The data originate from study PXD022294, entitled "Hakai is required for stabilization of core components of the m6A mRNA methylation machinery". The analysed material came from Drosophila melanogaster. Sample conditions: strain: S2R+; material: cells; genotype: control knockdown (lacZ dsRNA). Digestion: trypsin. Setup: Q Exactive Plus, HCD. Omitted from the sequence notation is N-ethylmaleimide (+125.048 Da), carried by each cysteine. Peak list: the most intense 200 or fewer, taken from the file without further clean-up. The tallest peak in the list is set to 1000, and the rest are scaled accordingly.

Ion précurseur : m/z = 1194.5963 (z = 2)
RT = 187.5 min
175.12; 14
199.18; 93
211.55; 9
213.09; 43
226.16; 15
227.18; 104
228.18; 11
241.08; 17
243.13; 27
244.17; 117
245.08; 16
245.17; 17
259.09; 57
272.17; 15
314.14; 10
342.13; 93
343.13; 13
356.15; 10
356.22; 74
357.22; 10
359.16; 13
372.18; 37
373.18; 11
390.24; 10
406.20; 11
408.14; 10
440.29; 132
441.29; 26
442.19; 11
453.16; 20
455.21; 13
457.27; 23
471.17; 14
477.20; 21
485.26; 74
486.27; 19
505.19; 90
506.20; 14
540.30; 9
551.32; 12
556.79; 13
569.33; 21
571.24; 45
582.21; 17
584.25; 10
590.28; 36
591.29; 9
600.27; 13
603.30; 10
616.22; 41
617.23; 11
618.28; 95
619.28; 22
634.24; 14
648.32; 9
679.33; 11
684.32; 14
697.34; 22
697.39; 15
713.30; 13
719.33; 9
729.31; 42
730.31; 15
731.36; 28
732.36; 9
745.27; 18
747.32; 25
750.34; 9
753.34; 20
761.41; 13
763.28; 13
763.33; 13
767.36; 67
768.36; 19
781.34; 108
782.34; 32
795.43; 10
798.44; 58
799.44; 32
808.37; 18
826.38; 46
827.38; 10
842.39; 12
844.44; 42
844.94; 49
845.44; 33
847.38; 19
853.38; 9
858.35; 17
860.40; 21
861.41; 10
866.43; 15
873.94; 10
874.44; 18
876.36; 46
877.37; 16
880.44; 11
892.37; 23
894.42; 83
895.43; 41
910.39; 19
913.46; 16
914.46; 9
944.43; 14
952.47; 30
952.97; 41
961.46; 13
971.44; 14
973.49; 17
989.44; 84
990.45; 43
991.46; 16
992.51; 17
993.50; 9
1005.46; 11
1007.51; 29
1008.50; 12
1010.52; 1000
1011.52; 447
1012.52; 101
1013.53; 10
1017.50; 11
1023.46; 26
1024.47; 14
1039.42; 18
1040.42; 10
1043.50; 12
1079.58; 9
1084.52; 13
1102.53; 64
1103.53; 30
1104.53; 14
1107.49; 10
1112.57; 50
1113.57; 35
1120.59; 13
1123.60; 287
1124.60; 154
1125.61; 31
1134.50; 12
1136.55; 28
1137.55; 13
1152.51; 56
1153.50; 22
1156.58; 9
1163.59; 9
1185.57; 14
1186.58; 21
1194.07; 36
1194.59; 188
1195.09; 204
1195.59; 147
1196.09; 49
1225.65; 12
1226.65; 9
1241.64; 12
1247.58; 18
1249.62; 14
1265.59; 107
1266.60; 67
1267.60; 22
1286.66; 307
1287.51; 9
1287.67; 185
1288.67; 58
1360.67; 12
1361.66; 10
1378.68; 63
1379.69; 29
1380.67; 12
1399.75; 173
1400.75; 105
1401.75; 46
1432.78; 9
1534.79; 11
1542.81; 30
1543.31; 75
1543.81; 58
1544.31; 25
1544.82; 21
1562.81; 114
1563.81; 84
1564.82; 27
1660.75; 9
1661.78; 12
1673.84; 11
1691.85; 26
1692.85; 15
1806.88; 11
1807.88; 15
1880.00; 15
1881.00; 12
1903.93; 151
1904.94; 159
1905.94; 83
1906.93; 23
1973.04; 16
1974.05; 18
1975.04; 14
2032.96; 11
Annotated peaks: 199.18 -> a2, 213.09 -> PD internal, 226.16 -> y2-H2O, 227.18 -> b2, 228.18 -> b2 iso1, 241.08 -> EE-H2O internal, 243.13 -> LE internal, 244.17 -> y2, 245.08 -> DE internal, 245.17 -> y2 iso1, 259.09 -> EE internal, 314.14 -> PDT internal, 342.13 -> EPD internal, 343.13 -> EPD internal iso1, 356.15 -> EEP internal, 356.22 -> b3, 357.22 -> b3 iso1, 359.16 -> TQE internal, 372.18 -> LEE internal, 373.18 -> LEE internal iso1, 390.24 -> LYI internal, 406.20 -> EYL internal, 408.14 -> DEY internal, 440.29 -> y4, 441.29 -> y4 iso1, 442.19 -> PDTQ internal, 457.27 -> a4, 471.17 -> EEPD internal, 485.26 -> b4, 486.27 -> b4 iso1, 505.19 -> PDEY internal, 506.20 -> PDEY internal iso1, 551.32 -> y5-H2O, 569.33 -> y5, 571.24 -> PDTQE internal, 618.28 -> PDEYL internal, 619.28 -> PDEYL internal iso1, 679.33 -> b6-H2O, 697.34 -> b6, 697.39 -> y6, 781.34 -> PDEYLY internal, 782.34 -> PDEYLY internal iso1, 798.44 -> y7, 799.44 -> y7 iso1, 808.37 -> b7-H2O, 826.38 -> b7, 827.38 -> b7 iso1, 913.46 -> y8, 914.46 -> y8 iso1, 952.47 -> y16^2, 952.97 -> y16^2 iso1, 961.46 -> a8, 971.44 -> b8-H2O, 989.44 -> b8, 990.45 -> b8 iso1, 991.46 -> b8 iso2, 992.51 -> y9-H2O, 1010.52 -> y9, 1011.52 -> y9 iso1, 1012.52 -> y9 iso2, 1013.53 -> y9 iso3, 1084.52 -> b9-H2O, 1102.53 -> b9, 1103.53 -> b9 iso1, 1104.53 -> b9 iso2, 1123.60 -> y10, 1124.60 -> y10 iso1, 1125.61 -> y10 iso2, 1247.58 -> b10-H2O, 1265.59 -> b10, 1266.60 -> b10 iso1, 1267.60 -> b10 iso2, 1286.66 -> y11, 1287.67 -> y11 iso1, 1288.67 -> y11 iso2, 1360.67 -> b11-H2O, 1361.66 -> b11-H2O iso1, 1378.68 -> b11, 1379.69 -> b11 iso1, 1399.75 -> y12, 1400.75 -> y12 iso1, 1401.75 -> y12 iso2, 1562.81 -> y13, 1563.81 -> y13 iso1, 1564.82 -> y13 iso2, 1673.84 -> y14-H2O, 1691.85 -> y14, 1692.85 -> y14 iso1, 1806.88 -> y15, 1807.88 -> y15 iso1, 1903.93 -> y16, 1904.94 -> y16 iso1, 1905.94 -> y16 iso2, 1906.93 -> y16 iso3, 2032.96 -> y17
Candidates, best first:
- LLEEPDEYLYIPDTQEPVPK	0.99
Molecular formula: C110H166N22O37
Cleavages seen: 16 of 19
Protein: Rab3 GTPase-activating protein catalytic subunit (Rab3GAP1, Q9VQ26)
Stretches of unproven order: P17-V18, P19-K20